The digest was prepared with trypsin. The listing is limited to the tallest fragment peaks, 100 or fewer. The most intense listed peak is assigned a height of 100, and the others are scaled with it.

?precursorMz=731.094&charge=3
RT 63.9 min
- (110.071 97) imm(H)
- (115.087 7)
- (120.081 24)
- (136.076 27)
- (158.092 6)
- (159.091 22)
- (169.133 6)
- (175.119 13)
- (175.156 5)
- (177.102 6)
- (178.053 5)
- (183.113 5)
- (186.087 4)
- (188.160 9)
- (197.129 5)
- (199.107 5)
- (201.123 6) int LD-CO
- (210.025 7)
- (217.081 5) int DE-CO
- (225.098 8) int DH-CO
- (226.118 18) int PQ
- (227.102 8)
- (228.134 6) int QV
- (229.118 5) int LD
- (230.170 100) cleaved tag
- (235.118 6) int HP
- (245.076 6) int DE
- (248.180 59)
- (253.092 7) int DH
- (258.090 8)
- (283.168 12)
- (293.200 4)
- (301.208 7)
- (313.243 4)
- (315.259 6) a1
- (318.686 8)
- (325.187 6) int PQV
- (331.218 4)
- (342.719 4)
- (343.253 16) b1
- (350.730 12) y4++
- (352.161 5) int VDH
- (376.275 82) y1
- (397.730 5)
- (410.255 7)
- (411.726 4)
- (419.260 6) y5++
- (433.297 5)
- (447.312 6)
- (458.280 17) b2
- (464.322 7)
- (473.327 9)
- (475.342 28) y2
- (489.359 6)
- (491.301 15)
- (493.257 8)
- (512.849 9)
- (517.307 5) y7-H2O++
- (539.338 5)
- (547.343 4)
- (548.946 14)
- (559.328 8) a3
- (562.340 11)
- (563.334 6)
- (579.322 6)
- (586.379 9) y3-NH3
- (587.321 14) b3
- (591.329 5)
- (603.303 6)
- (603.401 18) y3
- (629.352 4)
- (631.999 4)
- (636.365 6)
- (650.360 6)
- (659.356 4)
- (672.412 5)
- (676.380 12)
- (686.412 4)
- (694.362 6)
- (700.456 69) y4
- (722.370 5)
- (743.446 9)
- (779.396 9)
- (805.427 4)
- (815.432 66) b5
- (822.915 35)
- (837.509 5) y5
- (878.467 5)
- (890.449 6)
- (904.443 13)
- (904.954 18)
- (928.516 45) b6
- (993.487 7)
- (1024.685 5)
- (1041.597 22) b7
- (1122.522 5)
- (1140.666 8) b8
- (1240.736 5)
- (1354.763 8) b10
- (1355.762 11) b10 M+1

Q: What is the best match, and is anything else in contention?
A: [TMT6plex]-LDELDLIVVDHPQVK[TMT6plex] (confidence 0.99)

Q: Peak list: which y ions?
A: y1, y2, y3, y4 and y5.

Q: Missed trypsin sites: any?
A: No site was missed.

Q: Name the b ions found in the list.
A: b1, b2, b3, b5, b6, b7, b8 and b10.